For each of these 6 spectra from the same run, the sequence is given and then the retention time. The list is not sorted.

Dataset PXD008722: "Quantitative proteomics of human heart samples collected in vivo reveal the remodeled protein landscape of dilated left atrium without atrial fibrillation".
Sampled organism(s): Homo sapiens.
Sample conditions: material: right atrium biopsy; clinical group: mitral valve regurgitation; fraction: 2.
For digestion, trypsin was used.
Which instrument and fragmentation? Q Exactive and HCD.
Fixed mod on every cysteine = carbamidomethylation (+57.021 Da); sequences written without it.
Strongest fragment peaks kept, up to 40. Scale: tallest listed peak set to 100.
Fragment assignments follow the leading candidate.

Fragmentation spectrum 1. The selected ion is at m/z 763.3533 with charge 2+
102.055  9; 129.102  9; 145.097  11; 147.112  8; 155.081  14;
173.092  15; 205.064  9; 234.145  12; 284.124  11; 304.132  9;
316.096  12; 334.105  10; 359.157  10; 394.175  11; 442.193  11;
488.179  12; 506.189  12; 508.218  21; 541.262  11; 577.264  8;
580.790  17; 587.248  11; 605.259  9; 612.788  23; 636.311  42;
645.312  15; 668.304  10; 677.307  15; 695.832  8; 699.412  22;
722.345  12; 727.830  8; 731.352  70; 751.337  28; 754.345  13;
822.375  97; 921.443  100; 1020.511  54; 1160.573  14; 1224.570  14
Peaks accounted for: 147.11 (y1+) | 234.15 (y2+) | 394.18 (y3+) | 508.22 (y4+) | 636.31 (y5+) | 751.34 (y6+) | 822.38 (y7+) | 921.44 (y8+) | 1020.51 (y9+) | 1224.57 (y11+) | 612.79 (y11++) | 677.31 (y12++) | 727.83 (y13++) | 173.09 (b2+) | 359.16 (b4+) | 506.19 (b5+) | 605.26 (b6+) | 129.10 (y1-H2O+) | 1160.57 (y11-CH4SO+) | 580.79 (y11-CH4SO++) | 645.31 (y12-CH4SO++) | 668.30 (y12-H2O++) | 695.83 (y13-CH4SO++) | 155.08 (b2-H2O+) | 284.12 (b3-H2O+) | 442.19 (b5-CH4SO+) | 488.18 (b5-H2O+) | 541.26 (b6-CH4SO+) | 587.25 (b6-H2O+) | 145.10 (a2+) | 577.26 (a6+) | 731.35 (prec-CH4SO++) | 754.35 (prec-H2O++) | 205.06 (GM[+15.9949] internal) | 304.13 (GM[+15.9949]V internal) | 316.10 (EGM[+15.9949]-H2O internal) | 334.11 (EGM[+15.9949] internal) | 102.06 (imm(E))
Putative peptide: ATEGM[+15.9949]VVADKNCSK (prob. 0.99)
Eluted at 9.3 min

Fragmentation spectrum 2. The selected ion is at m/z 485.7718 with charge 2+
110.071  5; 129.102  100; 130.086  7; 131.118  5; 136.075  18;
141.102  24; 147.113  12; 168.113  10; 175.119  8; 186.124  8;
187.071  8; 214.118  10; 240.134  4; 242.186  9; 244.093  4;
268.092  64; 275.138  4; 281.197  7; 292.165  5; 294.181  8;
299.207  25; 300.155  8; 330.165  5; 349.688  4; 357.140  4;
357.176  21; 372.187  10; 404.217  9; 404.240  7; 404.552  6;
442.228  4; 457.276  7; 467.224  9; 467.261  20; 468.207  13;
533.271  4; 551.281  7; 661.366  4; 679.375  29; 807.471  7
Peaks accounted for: 147.11 (y1+) | 294.18 (y2+) | 551.28 (y4+) | 679.38 (y5+) | 807.47 (y6+) | 404.24 (y6++) | 292.17 (b2+) | 129.10 (y1-H2O+) | 130.09 (y1-NH3+) | 533.27 (y4-H2O+) | 661.37 (y5-H2O+) | 275.14 (b2-NH3+) | 136.08 (imm(Y))
Putative peptide: YKKQEFK (prob. 0.99)
Eluted at 0.3 min

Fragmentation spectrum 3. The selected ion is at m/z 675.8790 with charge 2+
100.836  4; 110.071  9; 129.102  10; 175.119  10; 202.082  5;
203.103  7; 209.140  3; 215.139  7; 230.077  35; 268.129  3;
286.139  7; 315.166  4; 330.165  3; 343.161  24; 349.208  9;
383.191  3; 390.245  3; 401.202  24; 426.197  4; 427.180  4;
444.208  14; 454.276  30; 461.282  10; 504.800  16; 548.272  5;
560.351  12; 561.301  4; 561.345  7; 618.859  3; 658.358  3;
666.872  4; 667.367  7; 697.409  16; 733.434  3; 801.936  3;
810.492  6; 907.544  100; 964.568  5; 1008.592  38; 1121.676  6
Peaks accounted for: 175.12 (y1+) | 390.25 (y3+) | 461.28 (y4+) | 560.35 (y5+) | 697.41 (y6+) | 349.21 (y6++) | 810.49 (y7+) | 907.54 (y8+) | 454.28 (y8++) | 1008.59 (y9+) | 504.80 (y9++) | 1121.68 (y10+) | 561.35 (y10++) | 618.86 (y11++) | 230.08 (b2+) | 343.16 (b3+) | 444.21 (b4+) | 426.20 (b4-H2O+) | 427.18 (b4-NH3+) | 202.08 (a2+) | 315.17 (a3+) | 666.87 (prec-H2O++) | 667.37 (prec-NH3++) | 215.14 (IT internal) | 330.17 (DIT internal) | 110.07 (imm(H))
Putative peptide: NDITPLHVASKR (prob. 0.99)
Eluted at 18.4 min

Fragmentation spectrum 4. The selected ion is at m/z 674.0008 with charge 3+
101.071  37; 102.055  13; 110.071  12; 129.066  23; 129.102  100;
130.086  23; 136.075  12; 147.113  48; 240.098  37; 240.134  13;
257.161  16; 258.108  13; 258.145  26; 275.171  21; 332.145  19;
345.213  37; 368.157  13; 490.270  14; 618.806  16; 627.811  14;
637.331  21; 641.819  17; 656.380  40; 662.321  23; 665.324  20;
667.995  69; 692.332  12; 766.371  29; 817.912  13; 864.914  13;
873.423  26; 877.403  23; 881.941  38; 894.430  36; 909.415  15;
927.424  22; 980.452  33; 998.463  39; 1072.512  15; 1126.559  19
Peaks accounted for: 147.11 (y1+) | 275.17 (y2+) | 637.33 (y5+) | 766.37 (y6+) | 894.43 (y7+) | 817.91 (y13++) | 881.94 (y14++) | 258.11 (b2+) | 927.42 (b7+) | 998.46 (b8+) | 1126.56 (b9+) | 627.81 (b10++) | 692.33 (b11++) | 129.10 (y1-H2O+) | 130.09 (y1-NH3+) | 257.16 (y2-H2O+) | 258.15 (y2-NH3+) | 877.40 (y7-NH3+) | 240.10 (b2-H2O+) | 368.16 (b3-H2O+) | 909.42 (b7-H2O+) | 980.45 (b8-H2O+) | 618.81 (b10-H2O++) | 102.06 (a1+) | 668.00 (prec-H2O+++) | 101.07 (imm(Q)) | 136.08 (imm(Y))
Putative peptide: EQQQREQAKQEYQAQK (prob. 0.99)
Eluted at 7.3 min

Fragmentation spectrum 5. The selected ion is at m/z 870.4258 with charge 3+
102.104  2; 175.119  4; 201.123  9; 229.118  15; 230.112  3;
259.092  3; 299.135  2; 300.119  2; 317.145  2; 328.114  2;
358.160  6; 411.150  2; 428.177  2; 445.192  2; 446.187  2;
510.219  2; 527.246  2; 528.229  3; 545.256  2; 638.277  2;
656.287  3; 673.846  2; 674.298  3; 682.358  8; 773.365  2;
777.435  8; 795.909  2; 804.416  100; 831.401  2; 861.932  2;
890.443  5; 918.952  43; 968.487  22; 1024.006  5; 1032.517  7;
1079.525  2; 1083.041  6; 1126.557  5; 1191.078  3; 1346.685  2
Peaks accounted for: 175.12 (y1+) | 777.44 (y6+) | 682.36 (y12++) | 804.42 (y14++) | 861.93 (y15++) | 890.44 (y16++) | 918.95 (y17++) | 968.49 (y18++) | 1032.52 (y19++) | 1083.04 (y20++) | 1126.56 (y21++) | 1191.08 (y22++) | 229.12 (b2+) | 358.16 (b3+) | 445.19 (b4+) | 674.30 (b6+) | 773.37 (b7+) | 1079.53 (y9-NH3+) | 1346.69 (y12-NH3+) | 673.85 (y12-NH3++) | 795.91 (y14-NH3++) | 1024.01 (y19-NH3++) | 528.23 (b5-H2O+) | 656.29 (b6-H2O+) | 201.12 (a2+) | 230.11 (TQ internal) | 259.09 (EE internal) | 299.14 (STQ-H2O internal) | 317.15 (STQ internal) | 446.19 (ESTQ internal)
Putative peptide: VEESTQVGGDPFPAVFGDFLGRER (prob. 0.99)
Eluted at 56.1 min

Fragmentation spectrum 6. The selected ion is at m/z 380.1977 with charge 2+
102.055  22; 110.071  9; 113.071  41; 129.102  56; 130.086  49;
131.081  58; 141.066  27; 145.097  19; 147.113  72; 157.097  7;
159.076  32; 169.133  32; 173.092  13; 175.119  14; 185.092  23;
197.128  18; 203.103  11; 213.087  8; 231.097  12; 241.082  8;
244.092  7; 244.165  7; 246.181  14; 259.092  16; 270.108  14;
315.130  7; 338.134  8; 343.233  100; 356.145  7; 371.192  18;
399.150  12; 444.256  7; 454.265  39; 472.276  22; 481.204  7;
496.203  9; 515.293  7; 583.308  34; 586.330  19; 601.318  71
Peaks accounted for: 147.11 (y1+) | 246.18 (y2+) | 343.23 (y3+) | 472.28 (y4+) | 601.32 (y5+) | 159.08 (b2+) | 129.10 (y1-H2O+) | 130.09 (y1-NH3+) | 454.27 (y4-H2O+) | 583.31 (y5-H2O+) | 141.07 (b2-H2O+) | 270.11 (b3-H2O+) | 399.15 (b4-H2O+) | 496.20 (b5-H2O+) | 131.08 (a2+) | 371.19 (prec-H2O++) | 169.13 (PV-CO internal) | 197.13 (PV internal) | 203.10 (TE-CO internal) | 213.09 (TE-H2O internal) | 231.10 (TE internal) | 241.08 (EE-H2O internal) | 259.09 (EE internal) | 338.13 (EEP-H2O internal) | 356.15 (EEP internal) | 102.06 (imm(E))
Putative peptide: GTEEPVK (prob. 0.99)
Eluted at 6.3 min